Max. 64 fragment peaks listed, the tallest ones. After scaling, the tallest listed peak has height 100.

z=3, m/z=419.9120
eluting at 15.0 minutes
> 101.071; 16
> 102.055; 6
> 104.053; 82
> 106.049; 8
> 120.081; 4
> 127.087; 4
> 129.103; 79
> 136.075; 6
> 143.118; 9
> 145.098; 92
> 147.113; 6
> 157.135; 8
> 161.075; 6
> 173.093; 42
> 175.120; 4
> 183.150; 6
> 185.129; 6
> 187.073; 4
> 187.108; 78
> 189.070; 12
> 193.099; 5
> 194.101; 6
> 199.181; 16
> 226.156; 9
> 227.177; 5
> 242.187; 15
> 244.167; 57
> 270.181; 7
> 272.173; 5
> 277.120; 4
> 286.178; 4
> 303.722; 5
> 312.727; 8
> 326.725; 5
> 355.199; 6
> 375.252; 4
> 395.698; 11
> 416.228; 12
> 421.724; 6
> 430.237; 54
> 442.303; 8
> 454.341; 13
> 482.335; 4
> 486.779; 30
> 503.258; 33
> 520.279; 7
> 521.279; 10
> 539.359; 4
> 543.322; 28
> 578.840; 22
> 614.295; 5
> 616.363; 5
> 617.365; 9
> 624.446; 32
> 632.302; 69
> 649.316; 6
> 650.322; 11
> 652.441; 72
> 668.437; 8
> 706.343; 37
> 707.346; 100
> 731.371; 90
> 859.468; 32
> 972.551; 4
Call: TALLKVESGSPR
How sure: 99%
Modified residues: none | Elemental formula: C54H96N16O18 | Calculated mass: 1256.7089 Da | Mass error: +4.2 ppm | Bond coverage: 10 of 11 | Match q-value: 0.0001 | Source protein: Formate dehydrogenase subunit beta (SAMN02745219_00997, A0A1M6DTW8) | Location: 3-14 | Neutral mass: 1256.714 Da | Order not shown by the fragments: G9-S10
Annotation:
mz,ion
102.06,imm(E)
145.10,a2
173.09,b2
175.12,y1
272.17,y2
286.18,b3
416.23,y4
421.72,y8-NH3++
430.24,y8++
454.34,internal-LLKV
486.78,y9++
503.26,y5
543.32,y10++
578.84,y11++
614.30,y6-H2O
632.30,y6
731.37,y7
859.47,y8
972.55,y9

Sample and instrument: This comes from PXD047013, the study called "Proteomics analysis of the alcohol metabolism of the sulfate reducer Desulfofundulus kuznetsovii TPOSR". Material from Desulfofundulus sp. TPOSR was analysed. Experimental condition: strain: TPOSR (DSM 110707); genome: GCF_011393055.1; material: cells; treatment: lactate (20 mM) as electron donor; time: mid-exponential phase. Digestion protease: trypsin. Spectra were acquired by HCD fragmentation; the instrument was Orbitrap Exploris 480.